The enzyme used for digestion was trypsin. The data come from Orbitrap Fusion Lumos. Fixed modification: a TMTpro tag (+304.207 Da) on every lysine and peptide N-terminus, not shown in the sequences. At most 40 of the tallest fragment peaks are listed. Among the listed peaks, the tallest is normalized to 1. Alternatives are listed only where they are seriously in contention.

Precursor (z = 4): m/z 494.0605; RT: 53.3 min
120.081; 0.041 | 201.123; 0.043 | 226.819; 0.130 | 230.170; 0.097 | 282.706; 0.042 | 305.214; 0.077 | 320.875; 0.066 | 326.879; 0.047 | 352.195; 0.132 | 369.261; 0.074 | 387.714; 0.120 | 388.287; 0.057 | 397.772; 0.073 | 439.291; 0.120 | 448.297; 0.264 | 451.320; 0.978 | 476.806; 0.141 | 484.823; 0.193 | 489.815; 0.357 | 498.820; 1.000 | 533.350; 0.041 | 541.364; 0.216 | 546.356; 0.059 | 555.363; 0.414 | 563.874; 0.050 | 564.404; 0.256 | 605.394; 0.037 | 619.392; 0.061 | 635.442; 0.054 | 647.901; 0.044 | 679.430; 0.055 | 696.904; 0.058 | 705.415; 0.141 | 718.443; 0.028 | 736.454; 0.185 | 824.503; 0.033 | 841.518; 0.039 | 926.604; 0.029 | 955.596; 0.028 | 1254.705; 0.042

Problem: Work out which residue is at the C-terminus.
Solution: Lysine, symbol K.

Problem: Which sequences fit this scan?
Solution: KGTTLQGDLK (99%)

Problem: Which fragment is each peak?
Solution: 498.820 -> b4++, 451.320 -> y1+, 555.363 -> b5++, 489.815 -> b4-H2O++, 448.297 -> b3++, 564.404 -> y2+, 736.454 -> y4+, 705.415 -> b8++, 439.291 -> b3-H2O++, 305.214 -> cleaved tag, 369.261 -> b1++, 397.772 -> b2++, 619.392 -> b6++, 546.356 -> b5-H2O++, 696.904 -> b8-NH3++, 679.430 -> y3+, 647.901 -> b7++, 282.706 -> y2++, 718.443 -> y4-H2O+

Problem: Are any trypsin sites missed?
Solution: Missed sites: 1, after K1.

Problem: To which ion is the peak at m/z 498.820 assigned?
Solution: The identity of the m/z 498.820 peak is b4++: the first 4 residues (KGTT), charge 2+.

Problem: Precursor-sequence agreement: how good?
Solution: Theory gives m/z 494.0607; the error is then -0.5 ppm.

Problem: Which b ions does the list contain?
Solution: b1, b2, b3, b4, b5, b6, b7 and b8.